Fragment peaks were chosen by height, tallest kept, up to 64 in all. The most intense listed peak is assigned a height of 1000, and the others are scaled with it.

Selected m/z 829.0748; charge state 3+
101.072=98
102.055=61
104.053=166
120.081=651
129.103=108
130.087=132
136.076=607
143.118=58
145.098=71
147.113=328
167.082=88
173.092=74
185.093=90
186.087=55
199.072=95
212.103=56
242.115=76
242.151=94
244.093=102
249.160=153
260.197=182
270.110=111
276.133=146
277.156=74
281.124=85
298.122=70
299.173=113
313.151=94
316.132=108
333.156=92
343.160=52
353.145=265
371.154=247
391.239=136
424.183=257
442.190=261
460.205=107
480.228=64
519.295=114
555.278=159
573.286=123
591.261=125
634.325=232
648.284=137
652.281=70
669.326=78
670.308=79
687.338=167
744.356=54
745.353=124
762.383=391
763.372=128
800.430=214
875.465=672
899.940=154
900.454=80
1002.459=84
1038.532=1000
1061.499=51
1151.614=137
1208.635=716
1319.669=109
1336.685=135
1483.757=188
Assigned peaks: {"101.072": "immonium Q", "102.055": "a1", "104.053": "immonium M", "120.081": "immonium F", "129.103": "y1-18", "130.087": "y1-17", "136.076": "immonium Y", "145.098": "internal AT-28", "147.113": "y1", "167.082": "internal PS-18", "173.092": "internal AT", "185.093": "internal PS", "186.087": "internal QG", "199.072": "b2-18", "212.103": "internal NP", "242.151": "internal LQ", "244.093": "internal QD", "249.160": "internal LY-28", "260.197": "y2", "270.110": "b3-18", "276.133": "internal FQ", "277.156": "internal LY", "298.122": "internal PSM-18", "299.173": "internal ALN", "316.132": "internal PSM", "333.156": "internal FQG", "371.154": "b4-18", "391.239": "y3", "442.190": "b5-18", "460.205": "b5", "519.295": "y4", "555.278": "b6-18", "573.286": "b6", "591.261": "internal PSMFQ", "634.325": "y5", "648.284": "internal PSMFQG", "669.326": "b7-18", "670.308": "b7-17", "687.338": "b7", "745.353": "y6-17", "762.383": "y6", "875.465": "y7", "899.940": "y15^2", "1002.459": "b10", "1038.532": "y8", "1151.614": "y9", "1208.635": "y10", "1319.669": "y11-17", "1336.685": "y11", "1483.757": "y12"}
Shortlist:
1) ESATALNPSMFQGLYLQDQMLK [high, 99%]
PTMs: none
Elemental formula: C109H173N27O35S2
Theoretical neutral mass: 2484.2029 Da
Matched intensity: 86%
Backbone bonds with an ion: 15 of 21
From protein: Protein DltD (dltD, P39578)
Species: Bacillus subtilis
Measured neutral mass: 2484.203 Da
Residues the ladder does not order: E1-A5, P8-M10

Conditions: Sample source (organism): Bacillus subtilis subsp. subtilis str. 168. The sample: strain: 168. Proteins were subjected to digestion with trypsin. The instrument in this experiment was Q Exactive.